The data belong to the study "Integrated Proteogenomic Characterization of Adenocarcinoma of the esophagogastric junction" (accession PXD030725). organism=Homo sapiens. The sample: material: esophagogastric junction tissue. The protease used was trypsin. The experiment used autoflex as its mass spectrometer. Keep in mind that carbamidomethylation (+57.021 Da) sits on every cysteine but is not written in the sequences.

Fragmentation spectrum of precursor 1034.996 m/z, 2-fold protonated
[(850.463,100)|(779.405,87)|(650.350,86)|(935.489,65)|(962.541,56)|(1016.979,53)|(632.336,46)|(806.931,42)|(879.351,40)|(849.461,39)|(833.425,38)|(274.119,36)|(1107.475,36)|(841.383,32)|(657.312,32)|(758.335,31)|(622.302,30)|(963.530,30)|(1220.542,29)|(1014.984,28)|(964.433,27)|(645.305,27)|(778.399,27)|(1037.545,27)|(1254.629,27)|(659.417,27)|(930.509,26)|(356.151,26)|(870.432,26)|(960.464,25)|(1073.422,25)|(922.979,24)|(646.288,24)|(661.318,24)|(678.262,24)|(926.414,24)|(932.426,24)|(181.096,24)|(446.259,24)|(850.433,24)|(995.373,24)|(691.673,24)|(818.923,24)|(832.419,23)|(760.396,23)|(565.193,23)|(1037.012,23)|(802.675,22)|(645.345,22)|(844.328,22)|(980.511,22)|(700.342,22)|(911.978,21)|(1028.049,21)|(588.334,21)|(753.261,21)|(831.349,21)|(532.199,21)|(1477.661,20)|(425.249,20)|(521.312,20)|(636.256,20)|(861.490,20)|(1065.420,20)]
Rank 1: NYDGDVQSDILAQGFGSLGL
Assignment confidence: 90%
Modified residues: none
Elemental formula: C90H137N23O33
Theoretical neutral mass: 2067.9749 Da
Bonds covered: 7 of 19
Taxon: Homo sapiens
Observed mass: 2067.977 Da
Peptide ends: one end was not made by the enzyme
Order taken from the database: N1-D5, V6-S8, D9-I10, G14-F15, G16-L20
Fragment annotation:
446.259  y5
565.193  b5
632.336  y7-H2O
650.350  y7
760.396  y8-H2O
778.399  y8
832.419  y9-NH3
849.461  y9
879.351  b8
962.541  y10
1107.475  b10
1220.542  b11